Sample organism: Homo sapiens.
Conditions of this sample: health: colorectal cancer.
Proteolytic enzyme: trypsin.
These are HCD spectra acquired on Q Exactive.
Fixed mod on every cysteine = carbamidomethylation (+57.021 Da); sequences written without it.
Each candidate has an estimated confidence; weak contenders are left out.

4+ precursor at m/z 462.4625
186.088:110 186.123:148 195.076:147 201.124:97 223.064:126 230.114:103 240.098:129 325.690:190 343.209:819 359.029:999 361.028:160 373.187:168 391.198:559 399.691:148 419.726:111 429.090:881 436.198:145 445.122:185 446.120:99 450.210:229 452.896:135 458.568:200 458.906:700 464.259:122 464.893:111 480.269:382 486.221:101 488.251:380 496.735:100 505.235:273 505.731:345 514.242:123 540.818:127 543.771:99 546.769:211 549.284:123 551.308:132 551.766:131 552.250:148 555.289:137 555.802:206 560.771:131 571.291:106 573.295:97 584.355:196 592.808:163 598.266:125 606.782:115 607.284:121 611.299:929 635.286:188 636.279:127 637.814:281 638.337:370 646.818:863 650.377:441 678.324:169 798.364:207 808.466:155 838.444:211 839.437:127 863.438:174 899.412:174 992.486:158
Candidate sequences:
#1 KFDPM[+15.9949]GQQTCSAHPAR - high, 99%
PTMs: oxidation on M5 | Calculated monoisotopic mass: 1845.8250 Da | Explained intensity: 33% | Bonds covered: 10 of 15 | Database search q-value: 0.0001 | From protein: H/ACA ribonucleoprotein complex subunit 3 (NOP10, Q9NPE3) | Organism: Homo sapiens | Neutral mass: 1845.821 Da
Peak identities: y3 (343.209), b3-H2O (373.187), b3 (391.198), y7++ (399.691), y8++ (450.210), y4 (480.269), y13+++ (486.221), b4 (488.251), y9-H2O++ (505.235), y9-NH3++ (505.731), y9++ (514.242), y5 (551.308), b5-CH4SO (571.291), y11-NH3++ (598.266), y11++ (606.782), y11++ isotope (607.284), b5 (635.286), y6 (638.337), y7 (798.364), y8 (899.412)